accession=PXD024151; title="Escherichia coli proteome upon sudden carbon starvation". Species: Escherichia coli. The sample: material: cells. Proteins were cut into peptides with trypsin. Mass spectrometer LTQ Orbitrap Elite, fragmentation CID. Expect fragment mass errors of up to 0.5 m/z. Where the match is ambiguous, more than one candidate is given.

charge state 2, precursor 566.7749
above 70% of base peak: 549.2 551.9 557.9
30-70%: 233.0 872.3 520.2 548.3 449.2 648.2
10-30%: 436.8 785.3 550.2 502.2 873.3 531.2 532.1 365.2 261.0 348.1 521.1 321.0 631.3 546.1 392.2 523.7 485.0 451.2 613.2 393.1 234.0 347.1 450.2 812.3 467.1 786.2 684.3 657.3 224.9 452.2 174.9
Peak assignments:
321.0 → y3 +SSK
392.2 → y4 +A
449.2 → y5 +G
520.2 → y6 +A
648.2 → y7 +Q
785.3 → y8 +H
872.3 → y9 +S
436.8 → y9²⁺
261.0 → b2 +[+26.0157]-SF
348.1 → b3 +S
485.0 → b4 +H
613.2 → b5 +Q
684.3 → b6 +A
812.3 → b8 +GA
502.2 → y6-H2O
631.3 → y7-NH3
467.1 → b4-H2O
233.0 → a2
557.9 → p-H2O²⁺
450.2 → y5 iso1
786.2 → y8 iso1
873.3 → y9 iso1
Possible identities:
1. [+26.0157]-SFSHQAGASSK (prob. 85%)
Theoretical neutral mass: 1131.5309 Da
Error: +3.8 ppm
Share of listed intensity explained: 56%
Bond coverage: 7 of 10
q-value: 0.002
Source protein: Small ribosomal subunit protein uS7 (rpsG, P02359)
Neutral mass: 1131.535 Da